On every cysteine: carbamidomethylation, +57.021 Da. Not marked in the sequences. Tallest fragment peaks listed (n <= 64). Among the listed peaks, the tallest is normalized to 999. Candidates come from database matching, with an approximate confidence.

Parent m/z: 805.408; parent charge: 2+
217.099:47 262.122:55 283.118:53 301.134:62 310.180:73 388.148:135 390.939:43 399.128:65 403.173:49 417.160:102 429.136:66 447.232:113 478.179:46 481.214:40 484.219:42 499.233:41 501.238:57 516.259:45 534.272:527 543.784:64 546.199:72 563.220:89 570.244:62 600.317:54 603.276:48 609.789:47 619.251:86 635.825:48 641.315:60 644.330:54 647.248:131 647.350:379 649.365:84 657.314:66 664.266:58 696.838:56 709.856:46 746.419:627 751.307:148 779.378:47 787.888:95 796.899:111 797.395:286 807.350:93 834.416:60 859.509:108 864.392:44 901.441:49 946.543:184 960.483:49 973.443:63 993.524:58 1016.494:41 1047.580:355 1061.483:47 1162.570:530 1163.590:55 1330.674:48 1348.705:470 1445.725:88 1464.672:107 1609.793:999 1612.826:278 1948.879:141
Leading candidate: FNWDTSLVISHYK
Est. probability: 0.99
Alternatives: none close
Monoisotopic mass: 1608.7936 Da
Intensity explained: 45%
Backbone bonds with an ion: 9 of 12
Order taken from the database: F1-N2, W3-D4, Y12-K13
Assignments:
217.099 47 unassigned
262.122 55 b2
283.118 53 unassigned
301.134 62 unassigned
310.180 73 y2
388.148 135 unassigned
390.939 43 unassigned
399.128 65 unassigned
403.173 49 unassigned
417.160 102 unassigned
429.136 66 unassigned
447.232 113 y3
478.179 46 unassigned
481.214 40 unassigned
484.219 42 unassigned
499.233 41 unassigned
501.238 57 unassigned
516.259 45 y4-H2O
534.272 527 y4
543.784 64 unassigned
546.199 72 b4-NH3
563.220 89 b4
570.244 62 unassigned
600.317 54 unassigned
603.276 48 unassigned
609.789 47 unassigned
619.251 86 unassigned
635.825 48 unassigned
641.315 60 unassigned
644.330 54 unassigned
647.248 131 b5-NH3
647.350 379 y5
649.365 84 unassigned
657.314 66 unassigned
664.266 58 b5
696.838 56 unassigned
709.856 46 unassigned
746.419 627 y6
751.307 148 b6
779.378 47 unassigned
787.888 95 unassigned
796.899 111 p-NH3++
797.395 286 unassigned
807.350 93 unassigned
834.416 60 unassigned
859.509 108 y7
864.392 44 b7
901.441 49 unassigned
946.543 184 y8
960.483 49 unassigned
973.443 63 unassigned
993.524 58 unassigned
1016.494 41 unassigned
1047.580 355 y9
1061.483 47 unassigned
1162.570 530 unassigned
1163.590 55 b10
1330.674 48 y11-H2O
1348.705 470 y11
1445.725 88 y12-NH3
1464.672 107 unassigned
1609.793 999 unassigned
1612.826 278 unassigned
1948.879 141 unassigned

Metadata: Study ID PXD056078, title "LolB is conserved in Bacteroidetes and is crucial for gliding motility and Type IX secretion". The biological source of the sample is Flavobacterium johnsoniae. enzyme=trypsin. Instrument of acquisition: timsTOF Pro.